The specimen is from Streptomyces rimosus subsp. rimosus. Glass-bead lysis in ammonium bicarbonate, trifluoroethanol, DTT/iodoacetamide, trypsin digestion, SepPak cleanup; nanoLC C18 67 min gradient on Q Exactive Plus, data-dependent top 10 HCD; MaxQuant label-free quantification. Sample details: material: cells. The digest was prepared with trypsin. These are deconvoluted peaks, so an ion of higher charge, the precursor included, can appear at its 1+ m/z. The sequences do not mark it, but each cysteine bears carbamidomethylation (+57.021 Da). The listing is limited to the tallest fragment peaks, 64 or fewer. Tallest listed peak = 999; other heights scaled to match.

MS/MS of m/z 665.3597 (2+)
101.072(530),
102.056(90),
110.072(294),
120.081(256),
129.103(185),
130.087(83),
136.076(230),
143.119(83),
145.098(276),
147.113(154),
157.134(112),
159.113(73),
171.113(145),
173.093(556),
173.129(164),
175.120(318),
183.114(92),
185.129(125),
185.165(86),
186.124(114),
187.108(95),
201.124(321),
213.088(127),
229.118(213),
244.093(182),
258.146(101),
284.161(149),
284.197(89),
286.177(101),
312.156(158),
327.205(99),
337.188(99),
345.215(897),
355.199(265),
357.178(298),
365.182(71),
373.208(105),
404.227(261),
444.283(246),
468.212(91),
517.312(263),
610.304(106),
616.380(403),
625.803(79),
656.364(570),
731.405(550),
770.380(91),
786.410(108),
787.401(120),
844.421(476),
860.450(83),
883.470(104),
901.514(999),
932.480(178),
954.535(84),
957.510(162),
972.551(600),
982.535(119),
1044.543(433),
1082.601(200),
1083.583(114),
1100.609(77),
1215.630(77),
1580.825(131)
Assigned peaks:
mz,ion
129.103,y1-H2O
130.087,y1-NH3
145.098,a2
147.113,y1
173.093,b2
258.146,internal SLG
286.177,b3
312.156,internal PDV
327.205,y3-H2O
345.215,y3
355.199,b4-H2O
373.208,b4
444.283,y4
656.364,y6
770.380,y7-NH3
787.401,y7
844.421,y8
957.510,y9
1044.543,y10
Top hit: TAISLGMPDVPTK
Reliability: 0.99
Could also be: -
Formula: C58H100N14O19S; Theoretical neutral mass: 1328.7010 Da; Precursor mass error: +2.9 ppm; Cleavages seen: 9 of 12; Source protein: 4-hydroxy-3-methylbut-2-en-1-yl diphosphate synthase (flavodoxin) (ispG2, A0ABY3YYD4); Residues whose order the peaks leave open: T1-A2, P8-D9, P11-T12